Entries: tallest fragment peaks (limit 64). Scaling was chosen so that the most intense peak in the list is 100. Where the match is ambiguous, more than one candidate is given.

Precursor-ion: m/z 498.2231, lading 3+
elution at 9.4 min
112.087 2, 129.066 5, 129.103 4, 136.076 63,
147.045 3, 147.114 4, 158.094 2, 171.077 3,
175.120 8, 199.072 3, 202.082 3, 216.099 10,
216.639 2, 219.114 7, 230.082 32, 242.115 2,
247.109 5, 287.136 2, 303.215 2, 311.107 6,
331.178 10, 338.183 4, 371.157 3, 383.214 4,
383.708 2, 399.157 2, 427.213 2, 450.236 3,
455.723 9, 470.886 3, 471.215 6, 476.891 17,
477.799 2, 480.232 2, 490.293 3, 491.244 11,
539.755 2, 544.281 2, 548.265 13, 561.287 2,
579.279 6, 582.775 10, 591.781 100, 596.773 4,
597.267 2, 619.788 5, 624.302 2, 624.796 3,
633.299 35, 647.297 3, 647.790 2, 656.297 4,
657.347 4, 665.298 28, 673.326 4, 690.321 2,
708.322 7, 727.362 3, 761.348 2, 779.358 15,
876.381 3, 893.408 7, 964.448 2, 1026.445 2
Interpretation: YM[+15.9949]SNAGYEETRR - secure
Mods: oxidation on M2
Molecular formula: C61H93N19O23S
Error: +4.2 ppm
Matched intensity: 65%
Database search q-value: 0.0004
Precursor neutral mass: 1491.647 Da
Peaks accounted for: 112.087 imm R-NH3; 129.066 AG internal; 136.076 imm Y; 158.094 y1-NH3; 175.120 y1; 202.082 SN internal; 216.639 y3(2+); 247.109 b2-CH4SO; 311.107 b2; 427.213 y6(2+); 455.723 y7(2+); 476.891 p-CH4SO(3+); 491.244 y8(2+); 539.755 y9-NH3(2+); 544.281 y4-NH3; 548.265 y9(2+); 582.775 y10-H2O(2+); 591.781 y10(2+); 633.299 y11-CH4SO(2+); 656.297 y11-H2O(2+); 665.298 y11(2+); 673.326 y5-NH3; 893.408 y7-NH3; 964.448 y8-NH3

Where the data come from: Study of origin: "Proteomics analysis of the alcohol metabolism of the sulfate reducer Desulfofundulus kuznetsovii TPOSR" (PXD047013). Taxonomy: Desulfofundulus sp. TPOSR. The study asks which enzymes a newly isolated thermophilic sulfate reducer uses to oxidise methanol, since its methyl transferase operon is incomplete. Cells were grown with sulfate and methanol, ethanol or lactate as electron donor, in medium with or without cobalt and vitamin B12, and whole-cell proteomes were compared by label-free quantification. Proteins were digested with trypsin. Setup: Orbitrap Exploris 480, HCD.